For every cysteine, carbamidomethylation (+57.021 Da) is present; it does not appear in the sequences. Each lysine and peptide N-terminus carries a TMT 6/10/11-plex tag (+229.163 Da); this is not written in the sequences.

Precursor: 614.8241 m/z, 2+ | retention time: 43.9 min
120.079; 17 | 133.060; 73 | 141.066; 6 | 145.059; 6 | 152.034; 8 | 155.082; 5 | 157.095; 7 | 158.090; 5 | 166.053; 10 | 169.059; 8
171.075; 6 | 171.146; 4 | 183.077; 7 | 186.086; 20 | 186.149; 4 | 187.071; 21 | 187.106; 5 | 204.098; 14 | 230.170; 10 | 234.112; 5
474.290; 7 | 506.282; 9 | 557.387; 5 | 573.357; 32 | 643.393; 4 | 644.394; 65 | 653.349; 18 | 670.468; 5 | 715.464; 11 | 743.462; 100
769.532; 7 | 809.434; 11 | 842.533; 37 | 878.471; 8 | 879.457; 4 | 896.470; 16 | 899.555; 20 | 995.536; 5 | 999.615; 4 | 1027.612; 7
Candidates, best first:
1) EFFVGSVTN (confidence 0.99)
Share of listed intensity explained: 28% | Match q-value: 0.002 | Measured neutral mass: 1227.634 Da | Residues whose order the peaks leave open: E1-F2, V4-G5
Matched peaks: 133.060 y1+ | 653.349 b3+ | 120.079 imm(F) | 896.470 b6+ | 809.434 b5+ | 230.170 intact tag | 506.282 b2+ | 878.471 b6-H2O+ | 234.112 y2+ | 995.536 b7+

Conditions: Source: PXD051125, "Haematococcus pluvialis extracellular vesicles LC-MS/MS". Experimental condition: organism: Haematococcus pluvialis; material: extracellular vesicles from culture medium; treatment: high light (350 µmol/m2/s) and sodium acetate (45 mM) stress; extract: exosome protein extraction kit, tryptic peptides; method: TMT labelling, HPLC fractionation, LC-MS/MS. Proteins were subjected to digestion with trypsin.